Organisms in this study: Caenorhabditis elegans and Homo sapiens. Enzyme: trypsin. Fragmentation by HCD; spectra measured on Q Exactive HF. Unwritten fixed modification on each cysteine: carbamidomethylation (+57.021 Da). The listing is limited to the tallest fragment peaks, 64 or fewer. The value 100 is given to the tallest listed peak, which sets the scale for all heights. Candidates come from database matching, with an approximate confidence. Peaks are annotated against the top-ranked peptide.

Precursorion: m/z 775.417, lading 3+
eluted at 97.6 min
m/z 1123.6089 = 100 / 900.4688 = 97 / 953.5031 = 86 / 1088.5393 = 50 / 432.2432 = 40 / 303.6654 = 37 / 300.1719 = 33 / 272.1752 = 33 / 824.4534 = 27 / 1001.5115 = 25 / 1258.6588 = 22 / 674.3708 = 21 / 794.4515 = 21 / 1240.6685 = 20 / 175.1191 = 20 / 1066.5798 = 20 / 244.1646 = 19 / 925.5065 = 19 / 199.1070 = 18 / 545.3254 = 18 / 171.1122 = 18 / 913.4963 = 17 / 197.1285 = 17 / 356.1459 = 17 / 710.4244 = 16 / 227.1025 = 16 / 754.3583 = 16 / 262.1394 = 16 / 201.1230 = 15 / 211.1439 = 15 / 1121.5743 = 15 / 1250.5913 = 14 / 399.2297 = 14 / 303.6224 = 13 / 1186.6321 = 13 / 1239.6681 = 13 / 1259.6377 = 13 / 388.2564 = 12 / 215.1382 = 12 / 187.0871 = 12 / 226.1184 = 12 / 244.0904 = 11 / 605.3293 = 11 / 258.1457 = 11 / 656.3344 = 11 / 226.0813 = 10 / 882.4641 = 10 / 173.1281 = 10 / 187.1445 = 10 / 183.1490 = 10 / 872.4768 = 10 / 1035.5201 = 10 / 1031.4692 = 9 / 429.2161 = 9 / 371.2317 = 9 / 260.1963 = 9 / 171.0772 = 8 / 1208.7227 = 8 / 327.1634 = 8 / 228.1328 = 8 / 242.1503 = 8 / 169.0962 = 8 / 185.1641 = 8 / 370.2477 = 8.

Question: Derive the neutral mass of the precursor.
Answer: First m/z − 1.00728, then × 3: 2323.229 Da.

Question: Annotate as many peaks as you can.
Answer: 262.1394: y2 +DK | 432.2432: y4 +GL | 545.3254: y5 +L | 674.3708: y6 +E | 900.4688: y8 +PE | 1001.5115: y9 +T | 1088.5393: y10 +S | 1258.6588: y12 +GI | 399.2297: b3 +ELR | 710.4244: b6 +PTL | 824.4534: b7 +N | 953.5031: b8 +E | 1066.5798: b9 +L | 1123.6089: b10 +G | 882.4641: y8-H2O | 215.1382: a2 | 925.5065: a8 | 171.1122: internal LG | 173.1281: internal IS-CO | 199.1070: internal PT | 201.1230: internal IS | 226.0813: internal NE-H2O | 227.1025: internal PE | 228.1328: internal LN | 244.0904: internal NE | 258.1457: internal GIS | 356.1459: internal PEE

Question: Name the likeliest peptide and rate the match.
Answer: ELRPTLNELGISTPEELGLDK [99%]

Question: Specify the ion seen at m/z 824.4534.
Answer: Peak at m/z 824.4534, assigned b7: the first 7 residues (ELRPTLN), charge 1+.

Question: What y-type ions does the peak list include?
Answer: y2, y4, y5, y6, y8, y9, y10 and y12.

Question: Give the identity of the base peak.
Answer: m/z 1123.6089 represents b10, namely the first 10 residues (ELRPTLNELG), charge 1+.